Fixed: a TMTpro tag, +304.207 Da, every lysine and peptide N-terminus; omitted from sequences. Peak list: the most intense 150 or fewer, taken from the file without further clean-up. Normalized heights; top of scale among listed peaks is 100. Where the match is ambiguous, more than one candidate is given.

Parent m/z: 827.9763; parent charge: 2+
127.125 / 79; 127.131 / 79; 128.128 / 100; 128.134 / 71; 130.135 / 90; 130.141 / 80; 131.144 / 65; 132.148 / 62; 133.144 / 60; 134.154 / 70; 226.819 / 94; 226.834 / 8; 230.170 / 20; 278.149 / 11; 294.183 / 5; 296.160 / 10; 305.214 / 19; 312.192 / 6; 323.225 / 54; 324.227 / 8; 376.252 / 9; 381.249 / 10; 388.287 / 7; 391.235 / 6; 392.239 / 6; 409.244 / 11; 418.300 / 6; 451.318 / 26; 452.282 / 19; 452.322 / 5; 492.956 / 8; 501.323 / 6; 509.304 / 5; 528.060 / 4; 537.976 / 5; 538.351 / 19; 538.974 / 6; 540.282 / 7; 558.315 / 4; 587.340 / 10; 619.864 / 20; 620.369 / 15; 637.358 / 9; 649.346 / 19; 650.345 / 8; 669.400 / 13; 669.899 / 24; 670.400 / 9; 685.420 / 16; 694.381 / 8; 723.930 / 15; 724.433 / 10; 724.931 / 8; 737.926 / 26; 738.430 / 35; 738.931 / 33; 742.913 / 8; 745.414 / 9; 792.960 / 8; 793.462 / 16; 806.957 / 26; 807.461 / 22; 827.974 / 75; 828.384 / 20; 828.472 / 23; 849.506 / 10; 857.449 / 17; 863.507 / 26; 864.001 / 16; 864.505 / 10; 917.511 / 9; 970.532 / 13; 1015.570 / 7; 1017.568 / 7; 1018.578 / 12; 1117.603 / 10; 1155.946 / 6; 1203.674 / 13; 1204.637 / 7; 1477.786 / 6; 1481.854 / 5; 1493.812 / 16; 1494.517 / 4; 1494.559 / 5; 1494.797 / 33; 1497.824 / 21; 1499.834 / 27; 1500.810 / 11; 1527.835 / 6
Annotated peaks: y1 +K at 451.318; y2 +S at 538.351; y3 +F at 685.420; y6 +GYL at 1018.578; y8 +GQ at 1203.674; b1 +F at 452.282; b2 +G at 509.304; b3 +Q at 637.358; b4 +G at 694.381; b5 +Y at 857.449; b6 +L at 970.532; b7 +F at 1117.603; b8 +S at 1204.637; y4-NH3²⁺ at 391.235; p²⁺ at 827.974; tag ion at 305.214; reporter ion at 127.125; reporter ion at 127.131; reporter ion at 128.128; reporter ion at 128.134; reporter ion at 130.135; reporter ion at 130.141; reporter ion at 131.144; reporter ion at 132.148; reporter ion at 133.144; reporter ion at 134.154; y1+i at 452.322; p²⁺+i at 828.472
Likeliest peptide: FGQGYLFSK - 99%
PTMs: only the fixed ones; Chemical formula: C67[13C]14H121N13[15N]4O19; Monoisotopic mass: 1653.9376 Da; Mass error: +0.3 ppm; Backbone bonds with an ion: 8 of 8; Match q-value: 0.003; From protein: Signal transduction protein (Bd1971, Q6MLN6); Protein's organism: Bdellovibrio bacteriovorus; Measured neutral mass: 1653.938 Da; Stretches of unproven order: none

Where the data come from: Proteins were digested with trypsin. The spectra were recorded on Orbitrap Fusion Lumos.